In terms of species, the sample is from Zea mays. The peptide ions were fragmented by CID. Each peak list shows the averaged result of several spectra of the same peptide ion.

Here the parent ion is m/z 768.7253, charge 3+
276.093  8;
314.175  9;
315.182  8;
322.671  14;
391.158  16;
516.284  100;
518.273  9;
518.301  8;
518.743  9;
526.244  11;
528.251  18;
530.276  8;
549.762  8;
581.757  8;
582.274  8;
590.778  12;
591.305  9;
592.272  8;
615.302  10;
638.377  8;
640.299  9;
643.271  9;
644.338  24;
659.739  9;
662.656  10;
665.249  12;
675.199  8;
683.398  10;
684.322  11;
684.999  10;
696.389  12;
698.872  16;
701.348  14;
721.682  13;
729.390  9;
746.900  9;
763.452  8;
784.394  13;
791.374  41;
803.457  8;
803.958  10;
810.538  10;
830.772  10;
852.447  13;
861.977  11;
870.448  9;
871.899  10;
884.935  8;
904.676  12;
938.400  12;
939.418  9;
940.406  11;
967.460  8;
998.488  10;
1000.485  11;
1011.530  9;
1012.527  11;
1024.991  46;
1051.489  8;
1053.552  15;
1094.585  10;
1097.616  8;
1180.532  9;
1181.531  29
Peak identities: y4 = 516.284; y5 +Q = 644.338; y5++ = 322.671; y6 +M[Oxidation] = 791.374; y7 +M[Oxidation] = 938.400; y8 +L = 1051.489; y8++ = 526.244; y9 +E = 1180.532; y9++ = 590.778; y17++ = 1024.991; b10 = 1011.530; y9-H2O++ = 581.757; y16-H2O++ = 967.460; int(PTLTD) = 528.251; y7 M+1 = 939.418; y7 M+2 = 940.406; b10 M+1 = 1012.527
Plausible peptides:
#1 AALPTLTDDLIELM[Oxidation]M[Oxidation]QPPFR (0.90)
Molecular formula: C102H166N24O32S2; Theoretical neutral mass: 2303.1541 Da; Matched intensity: 42%; Bond coverage: 8 of 19; Source protein: Cyanate hydratase (CYN, B6TTW1); Protein positions: 59-78; Order taken from the database: A1-L3, P4-L10, P17-R20